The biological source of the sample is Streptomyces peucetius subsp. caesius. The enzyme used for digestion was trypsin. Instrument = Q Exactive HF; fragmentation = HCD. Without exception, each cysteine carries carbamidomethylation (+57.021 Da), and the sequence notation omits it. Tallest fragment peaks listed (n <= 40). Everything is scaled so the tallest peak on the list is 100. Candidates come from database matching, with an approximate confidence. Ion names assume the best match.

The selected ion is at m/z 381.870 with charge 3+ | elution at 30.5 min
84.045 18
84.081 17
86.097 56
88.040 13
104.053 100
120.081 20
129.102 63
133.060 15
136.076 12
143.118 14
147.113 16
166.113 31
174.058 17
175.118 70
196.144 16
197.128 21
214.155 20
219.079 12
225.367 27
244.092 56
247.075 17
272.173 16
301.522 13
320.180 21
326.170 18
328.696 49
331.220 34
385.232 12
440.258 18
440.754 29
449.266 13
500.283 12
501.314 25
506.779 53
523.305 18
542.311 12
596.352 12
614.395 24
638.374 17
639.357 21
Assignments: 175.118 y1 +R; 331.220 y2 +R; 166.113 y2(2+); 328.696 y5(2+) +PLD; 385.232 y6(2+) +L; 449.266 y7(2+) +Q; 506.779 y8(2+) +D; 247.075 b2 +MD; 638.374 y5-H2O; 639.357 y5-NH3; 320.180 y5-NH3(2+); 440.258 y7-H2O(2+); 440.754 y7-NH3(2+); 219.079 a2; 244.092 internal DQ; 326.170 internal PLD; 84.045 immonium Q-NH3; 86.097 immonium L/I; 88.040 immonium D; 104.053 immonium M
Peptide: MDQLPLDRR (confident)
Elemental formula: C47H82N16O15S; Share of listed intensity explained: 63%; Bonds covered: 6 of 8; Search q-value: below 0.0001; Source protein: Ribonuclease J (rnj, A0ABY6IG02); Residues whose order the peaks leave open: P5-D7